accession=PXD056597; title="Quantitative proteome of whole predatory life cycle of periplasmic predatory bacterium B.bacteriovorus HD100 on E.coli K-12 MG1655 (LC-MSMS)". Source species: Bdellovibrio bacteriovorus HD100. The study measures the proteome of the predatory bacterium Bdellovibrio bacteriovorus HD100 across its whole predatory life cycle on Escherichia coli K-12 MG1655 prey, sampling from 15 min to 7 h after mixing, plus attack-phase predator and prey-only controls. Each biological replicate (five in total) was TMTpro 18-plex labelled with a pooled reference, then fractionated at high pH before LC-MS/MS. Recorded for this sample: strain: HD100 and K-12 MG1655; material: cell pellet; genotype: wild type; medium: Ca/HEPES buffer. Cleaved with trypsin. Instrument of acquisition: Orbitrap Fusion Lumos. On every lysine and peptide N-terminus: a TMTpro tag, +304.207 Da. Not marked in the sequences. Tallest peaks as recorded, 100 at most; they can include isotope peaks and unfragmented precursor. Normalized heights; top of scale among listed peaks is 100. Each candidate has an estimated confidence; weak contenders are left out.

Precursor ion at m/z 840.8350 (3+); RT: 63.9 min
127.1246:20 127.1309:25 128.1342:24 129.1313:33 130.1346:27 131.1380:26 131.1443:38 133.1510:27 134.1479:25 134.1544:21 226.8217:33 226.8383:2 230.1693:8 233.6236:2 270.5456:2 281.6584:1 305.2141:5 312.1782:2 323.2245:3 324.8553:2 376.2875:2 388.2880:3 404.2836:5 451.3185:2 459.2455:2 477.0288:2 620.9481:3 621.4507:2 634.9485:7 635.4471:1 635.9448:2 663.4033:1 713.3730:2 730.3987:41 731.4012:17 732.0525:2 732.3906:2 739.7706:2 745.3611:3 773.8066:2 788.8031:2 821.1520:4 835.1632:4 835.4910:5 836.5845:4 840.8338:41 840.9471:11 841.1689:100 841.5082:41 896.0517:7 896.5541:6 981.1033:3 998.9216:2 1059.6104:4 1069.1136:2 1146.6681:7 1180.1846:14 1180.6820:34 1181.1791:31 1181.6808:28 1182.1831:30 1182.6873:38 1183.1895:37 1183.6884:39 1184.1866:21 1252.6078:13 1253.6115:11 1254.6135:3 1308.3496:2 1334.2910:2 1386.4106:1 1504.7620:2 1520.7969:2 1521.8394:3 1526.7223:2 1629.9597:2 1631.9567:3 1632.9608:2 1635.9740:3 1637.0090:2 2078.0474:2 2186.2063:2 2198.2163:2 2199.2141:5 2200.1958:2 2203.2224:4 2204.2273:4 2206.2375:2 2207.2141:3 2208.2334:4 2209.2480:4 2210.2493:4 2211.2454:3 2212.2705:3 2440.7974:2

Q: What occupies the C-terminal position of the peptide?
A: R, that is, arginine.

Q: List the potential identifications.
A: VKKPFYDGLTFHR - firm

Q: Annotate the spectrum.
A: 841.1689: precursor(3+) iso1, 840.8338: precursor(3+), 841.5082: precursor(3+) iso2, 730.3987: y6, 131.1443: reporter ion, 129.1313: reporter ion, 133.1510: reporter ion, 130.1346: reporter ion, 131.1380: reporter ion, 127.1309: reporter ion, 134.1479: reporter ion, 128.1342: reporter ion, 134.1544: reporter ion, 127.1246: reporter ion, 731.4012: y6 iso1, 1252.6078: y10, 1253.6115: y10 iso1, 896.0517: b7(2+), 634.9485: b3(2+), 896.5541: b7(2+) iso1, 305.2141: tag ion, 835.4910: precursor-17(3+) iso1, 404.2836: b1, 835.1632: precursor-17(3+), 836.5845: b2, 981.1033: b9(2+), 1254.6135: y10 iso2, 376.2875: a1, 713.3730: y6-17, 459.2455: y3, 312.1782: y2, 635.9448: b3(2+) iso2, 635.4471: b3(2+) iso1

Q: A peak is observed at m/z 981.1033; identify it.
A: The ion b9(2+) accounts for m/z 981.1033: the first 9 residues (VKKPFYDGL), charge 2+.